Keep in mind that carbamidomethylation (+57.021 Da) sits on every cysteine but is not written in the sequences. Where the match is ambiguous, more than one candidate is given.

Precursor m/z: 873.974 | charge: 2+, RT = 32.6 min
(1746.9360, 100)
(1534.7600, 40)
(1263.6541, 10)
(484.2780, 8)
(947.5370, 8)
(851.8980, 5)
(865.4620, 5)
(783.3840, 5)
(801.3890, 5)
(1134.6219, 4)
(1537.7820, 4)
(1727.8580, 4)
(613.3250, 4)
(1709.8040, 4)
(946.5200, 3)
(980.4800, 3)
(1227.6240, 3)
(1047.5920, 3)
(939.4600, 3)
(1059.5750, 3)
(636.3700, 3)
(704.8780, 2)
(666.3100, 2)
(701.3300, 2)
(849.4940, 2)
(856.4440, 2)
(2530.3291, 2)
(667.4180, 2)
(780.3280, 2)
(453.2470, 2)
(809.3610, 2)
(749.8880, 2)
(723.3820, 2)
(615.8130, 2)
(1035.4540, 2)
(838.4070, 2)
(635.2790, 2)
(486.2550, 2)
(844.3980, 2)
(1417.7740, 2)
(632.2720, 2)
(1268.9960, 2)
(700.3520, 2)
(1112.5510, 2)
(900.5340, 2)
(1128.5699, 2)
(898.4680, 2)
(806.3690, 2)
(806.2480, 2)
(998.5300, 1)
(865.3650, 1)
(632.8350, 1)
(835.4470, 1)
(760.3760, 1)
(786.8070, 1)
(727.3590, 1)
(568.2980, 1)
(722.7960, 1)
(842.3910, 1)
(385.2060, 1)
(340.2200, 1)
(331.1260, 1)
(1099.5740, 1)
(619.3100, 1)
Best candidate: LVGN[+0.9840]VESTPNVAAYLAK (0.98)
Modified residues: deamidation on N4
Formula: C78H127N19O26
Monoisotopic mass: 1745.9200 Da
Matched intensity: 67%
Backbone bonds with an ion: 8 of 16
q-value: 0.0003
Precursor neutral mass: 1745.933 Da
Fragment assignments: 636.37 y6, 849.49 y8, 946.52 y9, 1047.59 y10, 1134.62 y11, 1263.65 y12, 1534.76 y15, 385.21 b4, 484.28 b5, 613.33 b6, 700.35 b7, 801.39 b8, 898.47 b9, 783.38 b8-H2O, 865.46 prec-NH3^2+, 1746.94 prec, 453.25 internal PNVAA

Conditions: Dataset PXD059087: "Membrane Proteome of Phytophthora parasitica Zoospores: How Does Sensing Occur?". Sample source (organism): Phytophthora nicotianae. Experimental condition: material: zoospore flagella membrane fraction; time: zoospore stage; medium: V8 liquid medium, then 2% water agar for 7 days, zoospores released in water; extract: membrane-enriched (Mem-PER), SDS-PAGE gel band in-gel tryptic digest. Peptides were generated by digestion with trypsin. Source instrument: timsTOF Pro.